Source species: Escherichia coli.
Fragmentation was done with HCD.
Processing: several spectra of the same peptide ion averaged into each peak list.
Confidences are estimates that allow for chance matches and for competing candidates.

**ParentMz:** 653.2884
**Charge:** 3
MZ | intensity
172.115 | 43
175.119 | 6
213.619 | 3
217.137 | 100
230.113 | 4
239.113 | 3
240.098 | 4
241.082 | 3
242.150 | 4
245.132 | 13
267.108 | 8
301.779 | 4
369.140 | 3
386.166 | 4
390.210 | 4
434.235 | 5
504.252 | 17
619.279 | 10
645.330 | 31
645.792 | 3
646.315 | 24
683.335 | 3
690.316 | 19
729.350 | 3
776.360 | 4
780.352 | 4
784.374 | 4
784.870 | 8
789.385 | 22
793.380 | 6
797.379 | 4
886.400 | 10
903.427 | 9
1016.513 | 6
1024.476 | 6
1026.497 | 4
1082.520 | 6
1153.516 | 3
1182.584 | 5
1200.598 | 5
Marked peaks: 175.119 y1 | 390.210 y4 | 504.252 y5 | 619.279 y6 | 690.316 y7 | 789.385 y8 | 903.427 y9 | 1016.513 y10 | 245.132 b2 | 886.400 y9-NH3 | 217.137 a2 | 242.150 internal IQ | 386.166 internal QEQ
Suggested sequence: MIQEQT[Phospho]MLNVADNSGAR
Probability correct: 99%
PTMs: phosphorylation on T6 | Elemental formula: C75H129N24O31PS2 | Monoisotopic mass: 1956.8435 Da | Share of listed intensity explained: 52% | Backbone bonds with an ion: 9 of 16 | Residues the ladder does not order: M1-I2, Q3-M7, S14-A16